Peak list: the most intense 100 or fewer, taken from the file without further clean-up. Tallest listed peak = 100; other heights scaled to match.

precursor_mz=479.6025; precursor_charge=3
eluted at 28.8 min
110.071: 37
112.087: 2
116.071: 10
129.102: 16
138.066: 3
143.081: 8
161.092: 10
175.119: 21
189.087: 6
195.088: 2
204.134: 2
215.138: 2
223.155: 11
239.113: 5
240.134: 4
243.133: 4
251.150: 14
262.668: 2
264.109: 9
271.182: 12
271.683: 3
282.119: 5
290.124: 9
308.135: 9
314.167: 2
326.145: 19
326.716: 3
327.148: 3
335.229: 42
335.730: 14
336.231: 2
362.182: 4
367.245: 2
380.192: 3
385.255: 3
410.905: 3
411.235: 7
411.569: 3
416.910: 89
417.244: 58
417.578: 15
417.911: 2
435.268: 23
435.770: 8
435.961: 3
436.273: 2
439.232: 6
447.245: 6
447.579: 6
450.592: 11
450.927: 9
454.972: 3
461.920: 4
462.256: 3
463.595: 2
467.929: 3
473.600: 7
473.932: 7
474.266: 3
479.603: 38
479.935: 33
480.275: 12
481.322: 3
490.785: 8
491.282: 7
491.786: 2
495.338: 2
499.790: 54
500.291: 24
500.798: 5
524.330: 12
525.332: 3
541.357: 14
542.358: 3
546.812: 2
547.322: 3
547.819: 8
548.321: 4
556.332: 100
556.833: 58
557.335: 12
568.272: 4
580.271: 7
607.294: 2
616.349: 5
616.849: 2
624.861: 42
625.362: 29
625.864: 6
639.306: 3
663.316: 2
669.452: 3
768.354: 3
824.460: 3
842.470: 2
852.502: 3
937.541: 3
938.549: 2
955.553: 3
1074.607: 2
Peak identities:
- y1, 175.119
- y4, 541.357
- y4(2+), 271.182
- y5, 669.452
- y5(2+), 335.229
- y7(2+), 435.268
- y8(2+), 499.790
- y9(2+), 556.332
- y10(2+), 624.861
- y10(3+), 416.910
- y11(3+), 450.592
- b2, 189.087
- b3, 326.145
- b4, 439.232
- b5, 568.272
- b6, 639.306
- b7, 768.354
- y4-17, 524.330
- y4-17(2+), 262.668
- y5-17(2+), 326.716
- y7-17, 852.502
- y8-18(2+), 490.785
- y9-18(2+), 547.322
- y9-17(2+), 547.819
- y10-17(2+), 616.349
- b3-18, 308.135
- a2, 161.092
- a4, 411.235
- precursor-18(3+), 473.600
- precursor-17(3+), 473.932
- precursor(3+), 479.603
- int LE-28, 215.138
- int HL-28, 223.155
- int TH, 239.113
- int LE, 243.133
- int HL, 251.150
- int HLE-18, 362.182
- int PLR, 367.245
- int HLE, 380.192
- int KPLR, 495.338
- imm. H, 110.071
- imm. R-17, 112.087
- y4(2+) M+1, 271.683
- b3 M+1, 327.148
- y5(2+) M+1, 335.730
- y5(2+) M+2, 336.231
- y10(3+) M+1, 417.244
- y10(3+) M+2, 417.578
- y10(3+) M+3, 417.911
- y7(2+) M+1, 435.770
- y7(2+) M+2, 436.273
- y11(3+) M+1, 450.927
- precursor-17(3+) M+1, 474.266
- precursor(3+) M+1, 479.935
- y8-18(2+) M+1, 491.282
- y8-18(2+) M+2, 491.786
- y8(2+) M+1, 500.291
- y4-17 M+1, 525.332
- y4 M+1, 542.358
- y9-17(2+) M+1, 548.321
- y9(2+) M+1, 556.833
- y9(2+) M+2, 557.335
- y10-17(2+) M+1, 616.849
- y10(2+) M+1, 625.362
- y10(2+) M+2, 625.864
Match: STHLEAEKPLRR
Probability correct: 99%
Other candidates: nothing close
PTMs: none; Share of listed intensity explained: 86%; Backbone bonds with an ion: 9 of 11; Species: Homo sapiens; Neutral mass: 1435.786 Da; Order not fixed by the main ion series: P9-R11

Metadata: Species of origin: Homo sapiens. The spectra were recorded with HCD fragmentation.